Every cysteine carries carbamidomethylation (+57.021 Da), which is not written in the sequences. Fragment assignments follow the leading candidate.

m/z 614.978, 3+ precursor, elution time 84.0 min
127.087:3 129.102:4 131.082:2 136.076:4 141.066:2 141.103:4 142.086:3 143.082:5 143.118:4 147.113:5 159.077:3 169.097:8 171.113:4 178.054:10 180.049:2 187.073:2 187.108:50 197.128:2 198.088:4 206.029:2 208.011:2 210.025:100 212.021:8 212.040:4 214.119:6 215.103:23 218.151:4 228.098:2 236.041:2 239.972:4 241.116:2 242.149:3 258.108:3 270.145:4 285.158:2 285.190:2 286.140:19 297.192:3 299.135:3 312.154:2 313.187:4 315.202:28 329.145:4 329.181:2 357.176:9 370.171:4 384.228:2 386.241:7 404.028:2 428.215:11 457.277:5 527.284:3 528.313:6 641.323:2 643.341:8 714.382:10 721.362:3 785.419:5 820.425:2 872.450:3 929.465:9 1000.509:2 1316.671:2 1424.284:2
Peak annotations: y1 (147.113), y2 (218.151), y3 (315.202), y4 (386.241), y5 (457.277), y6 (528.313), y7 (643.341), y8 (714.382), y9 (785.419), y10 (872.450), y11 (929.465), y12 (1000.509), b2 (215.103), b3 (286.140), b4 (357.176), b5 (428.215), b6 (527.284), y1-H2O (129.102), y3-H2O (297.192), a2 (187.108), a4 (329.181), int AS-CO (131.082), int AS-H2O (141.066), int AP-CO (141.103), int AA (143.082), int VA-CO (143.118), int AS (159.077), int AP (169.097), int VA (171.113), int AD (187.073), int AAA (214.119), int VAA (242.149), int AAD (258.108), int VAAA (313.187), int AADA (329.145)
Matches:
* DVAAAVASGTAGSAADAAAPAK (0.99)
Modified residues: none | Elemental formula: C76H127N23O30 | Theoretical neutral mass: 1841.9119 Da | Bonds covered: 17 of 21 | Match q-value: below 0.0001 | From protein: Dihydrolipoamide acetyltransferase component of pyruvate dehydrogenase complex (LtaPh_3627200, A0A640KUM4) | Position in protein: 182-203 | Taxon: Leishmania tarentolae

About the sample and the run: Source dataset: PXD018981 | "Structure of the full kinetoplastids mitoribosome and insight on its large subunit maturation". Organisms in this study: Leishmania tarentolae and Trypanosoma cruzi cruzi. The proteins were cleaved with trypsin. Which instrument? Q Exactive.